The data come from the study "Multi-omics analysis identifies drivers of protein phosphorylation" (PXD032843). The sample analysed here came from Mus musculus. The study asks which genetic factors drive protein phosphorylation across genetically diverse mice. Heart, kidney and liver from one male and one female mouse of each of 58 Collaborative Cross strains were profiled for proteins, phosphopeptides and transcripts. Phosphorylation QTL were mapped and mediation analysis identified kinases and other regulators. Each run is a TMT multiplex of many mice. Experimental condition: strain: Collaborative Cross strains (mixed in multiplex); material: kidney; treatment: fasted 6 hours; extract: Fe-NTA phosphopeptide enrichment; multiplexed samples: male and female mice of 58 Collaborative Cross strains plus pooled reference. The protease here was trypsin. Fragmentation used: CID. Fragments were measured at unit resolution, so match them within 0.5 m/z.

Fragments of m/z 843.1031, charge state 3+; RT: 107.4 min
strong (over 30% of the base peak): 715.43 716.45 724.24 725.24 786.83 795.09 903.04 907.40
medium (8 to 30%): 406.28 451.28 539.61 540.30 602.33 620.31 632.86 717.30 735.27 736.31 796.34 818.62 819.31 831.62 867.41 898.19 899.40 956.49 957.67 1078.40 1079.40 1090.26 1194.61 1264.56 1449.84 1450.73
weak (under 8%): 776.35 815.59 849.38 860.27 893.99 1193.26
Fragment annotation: 540.30: y4, 724.24: y6 +PS, 795.09: y7 +A, 1078.40: y9 +PW, 539.61: y9²⁺, 1193.26: y10 +D, 1264.56: y11 +A, 786.83: y14²⁺ +PPI, 907.40: y17²⁺ +PSG, 406.28: b1 +[TMTpro]-T, 602.33: b3 +PV, 715.43: b4 +L, 899.40: b6 +PS, 956.49: b7 +G, 1449.84: b12, 867.41: b14²⁺ +PW, 849.38: y16-H2O²⁺, 632.86: y11²⁺ or b10²⁺, 716.45: b4 isotope, 725.24: y6 isotope, 1079.40: y9 isotope
Candidates, best first: {"[TMTpro]-TPVLPSGPPIADPWAPSS[Phospho]PTR": "favoured", "[TMTpro]-TPVLPSGPPIADPWAPSSPT[Phospho]R": "outside chance", "[TMTpro]-TPVLPSGPPIADPWAPS[Phospho]SPTR": "outside chance"}
These differ only in where the modification sits.
From protein: Epsin-3 (Epn3, Q91W69); Residues: 370-390; Neutral mass: 2526.287 Da